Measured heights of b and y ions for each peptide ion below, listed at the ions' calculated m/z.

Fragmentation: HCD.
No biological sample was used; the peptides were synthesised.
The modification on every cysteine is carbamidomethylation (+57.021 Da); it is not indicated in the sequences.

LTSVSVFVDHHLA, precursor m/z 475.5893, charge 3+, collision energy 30
203.1390; 13% <y2>
215.1390; 55% <b2>
296.6455; 2% <y5(2+)>
340.1979; 36% <y3>
346.1797; 4% <y6(2+)>
401.2395; 2% <b4>
419.7140; 35% <y7(2+)>
469.2481; 11% <y8(2+)>
477.2568; 42% <y4>
512.7642; 54% <y9(2+)>
562.2984; 20% <y10(2+)>
592.2838; 39% <y5>
605.8144; 39% <y11(2+)>
611.8144; 4% <b11(2+)>
656.3383; 35% <y12(2+)>
691.3522; 43% <y6>
838.4206; 100% <y7>
937.4890; 23% <y8>
1024.5210; 63% <y9>
1123.5895; 4% <y10>

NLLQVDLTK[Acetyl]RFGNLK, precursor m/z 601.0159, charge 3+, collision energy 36
147.1128; 38% <y1>
228.1343; 100% <b2>
260.1969; 26% <y2>
341.2183; 52% <b3>
374.2398; 5% <y3>
431.2613; 16% <y4>
503.2956; 7% <y8(2+)>
559.8376; 68% <y9(2+)>
578.3297; 25% <y5>
617.3511; 54% <y10(2+)>
666.8853; 80% <y11(2+)>
730.9146; 50% <y12(2+)>
734.4308; 24% <y6>
787.4567; 70% <y13(2+)>
904.5363; 28% <y7>
1005.5840; 61% <y8>
1118.6681; 54% <y9>
1233.6949; 92% <y10>
1332.7634; 62% <y11>
1427.8005; 4% <b12>

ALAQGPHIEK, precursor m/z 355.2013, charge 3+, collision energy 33
147.1128; 53% <y1>
185.1284; 44% <b2>
263.6528; 4% <y4(2+)>
276.1554; 27% <y2>
312.1792; 11% <y5(2+)>
340.6899; 13% <y6(2+)>
389.2395; 35% <y3>
404.7192; 2% <y7(2+)>
440.2378; 5% <y8(2+)>
441.2456; 1% <b5>
526.2984; 38% <y4>
623.3511; 27% <y5>
680.3726; 100% <y6>
808.4312; 6% <y7>
879.4683; 9% <y8>

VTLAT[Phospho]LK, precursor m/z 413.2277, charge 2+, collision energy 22
147.1128; 2% <y1>
201.1234; 56% <b2>
260.1969; 5% <y2>
313.1697; 7% <y5(2+)>
314.2074; 1% <b3>
363.6935; 6% <y6(2+)>
385.2445; 5% <b4>
441.2109; 2% <y3>
512.2480; 17% <y4>
625.3320; 100% <y5>
726.3798; 64% <y6>

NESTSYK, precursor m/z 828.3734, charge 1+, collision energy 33
147.1128; 27% <y1>
244.0928; 100% <b2>
310.1761; 55% <y2>
331.1248; 33% <b3>
397.2082; 97% <y3>
432.1725; 6% <b4>
498.2558; 59% <y4>
519.2045; 9% <b5>
585.2878; 86% <y5>
682.2679; 6% <b6>
714.3304; 18% <y6>

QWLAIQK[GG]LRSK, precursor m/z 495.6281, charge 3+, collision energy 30
147.1128; 5% <y1>
234.1448; 4% <y2>
315.1452; 3% <b2>
373.2376; 5% <y5(2+)>
390.2459; 9% <y3>
437.2669; 21% <y6(2+)>
493.8089; 47% <y7(2+)>
499.2664; 1% <b4>
503.3300; 20% <y4>
529.3275; 100% <y8(2+)>
585.8695; 80% <y9(2+)>
669.8857; 5% <b10(2+)>
678.9092; 7% <y10(2+)>
745.4679; 21% <y5>
873.5265; 17% <y6>
986.6105; 4% <y7>
1057.6477; 2% <y8>

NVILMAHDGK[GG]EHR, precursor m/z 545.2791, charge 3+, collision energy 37
175.1190; 40% <y1>
214.1186; 62% <b2>
312.1779; 44% <y2>
327.2027; 16% <b3>
342.1828; 2% <y4(2+)>
370.6935; 1% <y5(2+)>
428.2070; 2% <y6(2+)>
441.2205; 14% <y3>
496.7365; 100% <y7(2+)>
532.2550; 61% <y8(2+)>
597.7753; 64% <y9(2+)>
654.3173; 65% <y10(2+)>
683.3583; 9% <y4>
710.8593; 39% <y11(2+)>
740.3798; 99% <y5>
855.4067; 99% <y6>
992.4656; 50% <y7>
1063.5028; 44% <y8>
1194.5432; 27% <y9>
1307.6273; 3% <y10>

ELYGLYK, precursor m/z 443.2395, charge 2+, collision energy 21
147.1128; 10% <y1>
243.1339; 8% <b2>
310.1761; 46% <y2>
322.1761; 58% <y5(2+)>
378.7182; 2% <y6(2+)>
423.2602; 11% <y3>
480.2816; 100% <y4>
643.3450; 64% <y5>
756.4291; 2% <y6>

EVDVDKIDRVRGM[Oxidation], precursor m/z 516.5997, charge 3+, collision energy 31
166.0532; 3% <y1>
229.1183; 6% <b2>
317.6763; 7% <y5(2+)>
344.1452; 2% <b3>
375.1898; 1% <y6(2+)>
431.7318; 6% <y7(2+)>
478.2442; 1% <y4>
495.7793; 24% <y8(2+)>
553.2928; 45% <y9(2+)>
602.8270; 22% <y10(2+)>
634.3453; 2% <y5>
660.3405; 100% <y11(2+)>
686.3356; 2% <b6>
691.8730; 2% <b12(2+)>
709.8746; 7% <y12(2+)>

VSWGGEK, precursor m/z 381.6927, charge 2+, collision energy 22
147.1128; 9% <y1>
187.1077; 43% <b2>
276.1554; 1% <y2>
288.6425; 16% <y5(2+)>
332.1585; 5% <y6(2+)>
333.1768; 4% <y3>
373.1870; 4% <b3>
390.1983; 33% <y4>
576.2776; 100% <y5>
663.3097; 97% <y6>